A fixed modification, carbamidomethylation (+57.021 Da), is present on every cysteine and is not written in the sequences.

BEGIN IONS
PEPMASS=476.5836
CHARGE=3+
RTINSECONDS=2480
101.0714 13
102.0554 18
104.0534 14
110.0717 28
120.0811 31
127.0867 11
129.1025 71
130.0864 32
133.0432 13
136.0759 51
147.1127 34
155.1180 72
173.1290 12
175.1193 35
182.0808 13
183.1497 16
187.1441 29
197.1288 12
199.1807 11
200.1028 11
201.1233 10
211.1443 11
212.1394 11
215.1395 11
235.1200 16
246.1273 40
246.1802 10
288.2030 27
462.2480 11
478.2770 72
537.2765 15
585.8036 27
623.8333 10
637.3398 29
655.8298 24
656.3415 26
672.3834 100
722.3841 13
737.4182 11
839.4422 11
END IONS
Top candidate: VGTPHFM[+15.9949]APEVVK
Reliability: 90%
Calculated monoisotopic mass: 1426.7279 Da; Error: +0.8 ppm; Matched intensity: 31%; Cleavages seen: 5 of 12; Measured neutral mass: 1426.729 Da
Fragment ions: 147.1127 y1 +K, 246.1802 y2 +V, 173.1290 y3(2+) +V, 537.2765 y9(2+), 585.8036 y10(2+) +P, 130.0864 y1-NH3, 655.8298 y12-H2O(2+), 129.1025 a2, 102.0554 imm(E), 104.0534 imm(M), 110.0717 imm(H), 120.0811 imm(F)

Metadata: The study's record names Homo sapiens and Mus musculus. Sample conditions: strain: hiPSC-derived induced neurons; material: induced neurons; time: 3 weeks; extract: postsynaptic density fraction. Enzymatic digestion was performed using trypsin. How were the spectra acquired? On Q Exactive, using HCD.